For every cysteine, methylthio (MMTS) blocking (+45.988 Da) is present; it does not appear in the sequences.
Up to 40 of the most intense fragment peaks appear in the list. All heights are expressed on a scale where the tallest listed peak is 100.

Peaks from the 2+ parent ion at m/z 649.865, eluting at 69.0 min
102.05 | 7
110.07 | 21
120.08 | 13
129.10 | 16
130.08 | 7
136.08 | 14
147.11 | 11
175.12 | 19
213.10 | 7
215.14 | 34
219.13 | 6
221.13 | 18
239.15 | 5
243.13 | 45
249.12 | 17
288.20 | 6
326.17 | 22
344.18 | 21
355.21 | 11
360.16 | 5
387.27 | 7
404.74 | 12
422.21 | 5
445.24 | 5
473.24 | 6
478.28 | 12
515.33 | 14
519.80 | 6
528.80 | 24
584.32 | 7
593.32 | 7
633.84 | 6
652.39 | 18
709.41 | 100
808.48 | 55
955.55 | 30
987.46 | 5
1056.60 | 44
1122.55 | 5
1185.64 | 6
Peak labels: [(175.12, "y1"), (288.20, "y2"), (387.27, "y3"), (515.33, "y4"), (652.39, "y5"), (709.41, "y6"), (355.21, "y6^2+"), (808.48, "y7"), (404.74, "y7^2+"), (955.55, "y8"), (478.28, "y8^2+"), (1056.60, "y9"), (528.80, "y9^2+"), (1185.64, "y10"), (593.32, "y10^2+"), (243.13, "b2"), (344.18, "b3"), (519.80, "y9-H2O^2+"), (584.32, "y10-H2O^2+"), (326.17, "b3-H2O"), (473.24, "b4-H2O"), (215.14, "a2"), (221.13, "internal-TF-CO"), (249.12, "internal-TF"), (422.21, "internal-VGHQ"), (102.05, "immonium E"), (110.07, "immonium H"), (120.08, "immonium F")]
Interpretation: LETFVGHQVLR 99%
Calculated mass: 1297.7143 Da
Cleavages seen: 10 of 10
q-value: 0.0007
Precursor neutral mass: 1297.715 Da
Termini: one end was not made by the enzyme

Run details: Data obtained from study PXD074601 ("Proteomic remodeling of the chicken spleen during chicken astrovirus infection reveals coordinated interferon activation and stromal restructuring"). Species: Gallus gallus. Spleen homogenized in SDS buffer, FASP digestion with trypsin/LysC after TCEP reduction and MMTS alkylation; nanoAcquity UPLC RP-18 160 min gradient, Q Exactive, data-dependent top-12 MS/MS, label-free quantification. Peptides were generated by digestion with trypsin. Acquired on Q Exactive.